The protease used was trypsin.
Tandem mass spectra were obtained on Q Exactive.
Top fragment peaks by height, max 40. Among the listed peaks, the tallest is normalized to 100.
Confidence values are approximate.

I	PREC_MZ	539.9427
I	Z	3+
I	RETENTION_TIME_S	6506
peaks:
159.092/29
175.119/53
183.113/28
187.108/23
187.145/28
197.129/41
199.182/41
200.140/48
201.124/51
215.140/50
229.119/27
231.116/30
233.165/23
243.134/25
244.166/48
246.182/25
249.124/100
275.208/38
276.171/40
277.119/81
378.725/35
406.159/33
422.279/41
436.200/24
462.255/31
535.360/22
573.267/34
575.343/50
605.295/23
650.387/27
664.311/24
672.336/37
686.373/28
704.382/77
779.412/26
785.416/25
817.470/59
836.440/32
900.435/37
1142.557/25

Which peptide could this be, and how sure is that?
AKFEELCM[+15.9949]DLFKK
Confidence: 0.99

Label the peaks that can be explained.
275.208: y2, 422.279: y3, 535.360: y4, 650.387: y5, 900.435: y7, 1142.557: y9, 200.140: b2, 605.295: b5, 779.412: y6-H2O, 836.440: y7-CH4SO, 183.113: b2-NH3, 406.159: internal-FEE

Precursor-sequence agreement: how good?
Calc. m/z 539.9387, error +7.4 ppm.

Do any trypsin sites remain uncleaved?
2: after K2 and K12.